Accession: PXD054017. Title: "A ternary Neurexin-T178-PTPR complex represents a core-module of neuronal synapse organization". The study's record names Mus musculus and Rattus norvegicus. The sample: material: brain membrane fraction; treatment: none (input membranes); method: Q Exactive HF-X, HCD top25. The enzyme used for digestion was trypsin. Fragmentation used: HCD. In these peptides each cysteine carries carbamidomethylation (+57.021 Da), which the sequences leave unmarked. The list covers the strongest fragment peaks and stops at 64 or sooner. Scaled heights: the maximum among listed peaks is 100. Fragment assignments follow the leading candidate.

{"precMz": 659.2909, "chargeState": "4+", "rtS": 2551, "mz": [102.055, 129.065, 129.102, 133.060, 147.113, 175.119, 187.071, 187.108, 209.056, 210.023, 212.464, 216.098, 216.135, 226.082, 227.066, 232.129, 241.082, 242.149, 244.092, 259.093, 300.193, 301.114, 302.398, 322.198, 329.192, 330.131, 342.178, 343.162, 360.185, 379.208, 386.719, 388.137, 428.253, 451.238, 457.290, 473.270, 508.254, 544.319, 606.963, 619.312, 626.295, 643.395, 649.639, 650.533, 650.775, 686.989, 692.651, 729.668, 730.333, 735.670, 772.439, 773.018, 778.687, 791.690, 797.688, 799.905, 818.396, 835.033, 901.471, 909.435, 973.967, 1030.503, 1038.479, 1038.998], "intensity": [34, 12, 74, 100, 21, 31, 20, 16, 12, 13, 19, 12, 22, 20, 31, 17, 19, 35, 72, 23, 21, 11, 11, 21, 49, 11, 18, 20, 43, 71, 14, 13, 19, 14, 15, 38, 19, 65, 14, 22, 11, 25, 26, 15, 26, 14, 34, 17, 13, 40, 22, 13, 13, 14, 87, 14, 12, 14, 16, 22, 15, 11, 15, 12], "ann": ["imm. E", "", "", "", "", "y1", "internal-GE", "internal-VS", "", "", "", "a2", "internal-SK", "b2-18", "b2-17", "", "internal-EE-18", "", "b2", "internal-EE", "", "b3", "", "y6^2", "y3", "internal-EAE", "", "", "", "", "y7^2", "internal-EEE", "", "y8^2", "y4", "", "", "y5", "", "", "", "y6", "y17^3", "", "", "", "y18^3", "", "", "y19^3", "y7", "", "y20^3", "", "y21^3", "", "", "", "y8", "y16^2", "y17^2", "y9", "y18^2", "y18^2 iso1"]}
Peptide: DQGEEEESSRQEAEEEEVSKPGR (confidence 0.99)
Theoretical neutral mass: 2633.1325 Da
Explained intensity: 53%
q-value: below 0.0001
Protein match: ATP-binding cassette sub-family A member 7 (Abca7, Q91V24)
Organism: Mus musculus
Order not fixed by the main ion series: D1-Q2, S8-E14, P21-G22